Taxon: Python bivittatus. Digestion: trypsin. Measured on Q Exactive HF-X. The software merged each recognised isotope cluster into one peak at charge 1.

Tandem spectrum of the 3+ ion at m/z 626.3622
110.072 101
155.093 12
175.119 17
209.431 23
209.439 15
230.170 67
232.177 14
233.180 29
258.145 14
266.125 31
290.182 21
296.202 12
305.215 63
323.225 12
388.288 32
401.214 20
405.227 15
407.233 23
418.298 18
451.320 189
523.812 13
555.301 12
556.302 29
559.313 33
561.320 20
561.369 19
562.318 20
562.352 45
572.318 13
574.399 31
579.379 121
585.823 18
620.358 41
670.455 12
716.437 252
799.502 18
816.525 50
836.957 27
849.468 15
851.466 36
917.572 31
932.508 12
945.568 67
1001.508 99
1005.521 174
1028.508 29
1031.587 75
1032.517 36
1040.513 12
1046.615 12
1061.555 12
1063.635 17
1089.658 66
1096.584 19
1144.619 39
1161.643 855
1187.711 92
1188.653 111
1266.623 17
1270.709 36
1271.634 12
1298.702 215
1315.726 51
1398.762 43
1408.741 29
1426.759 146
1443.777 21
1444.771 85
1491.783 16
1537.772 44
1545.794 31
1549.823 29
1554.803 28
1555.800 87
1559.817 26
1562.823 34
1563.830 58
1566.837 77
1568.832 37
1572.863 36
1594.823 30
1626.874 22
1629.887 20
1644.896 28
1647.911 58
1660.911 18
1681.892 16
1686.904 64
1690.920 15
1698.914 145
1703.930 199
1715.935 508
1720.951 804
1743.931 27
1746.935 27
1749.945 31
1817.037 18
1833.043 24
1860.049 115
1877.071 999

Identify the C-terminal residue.
Lysine, symbol K.

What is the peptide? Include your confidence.
#1 (tmtpro)-LRLEETDHQK(tmtpro)	99%

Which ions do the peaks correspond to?
- 110.072: imm H
- 305.215: cleaved tag
- 407.233: y4-H2O²⁺
- 418.298: b1
- 451.320: y1
- 523.812: b6²⁺
- 561.369: y2-H2O
- 562.352: y2-NH3
- 572.318: b7-H2O²⁺
- 574.399: b2
- 579.379: y2
- 620.358: parent-H2O³⁺
- 670.455: b3-NH3
- 716.437: y3
- 799.502: b4-NH3
- 816.525: b4
- 917.572: a5
- 932.508: y5
- 945.568: b5
- 1046.615: b6
- 1061.555: y6
- 1144.619: b7-NH3
- 1161.643: b7
- 1270.709: a8
- 1298.702: b8
- 1398.762: a9
- 1408.741: b9-H2O
- 1426.759: b9
- 1877.071: parent

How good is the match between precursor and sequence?
The computed m/z is 626.3627; the error is therefore -0.8 ppm.

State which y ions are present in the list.
y1, y2, y3, y5 and y6.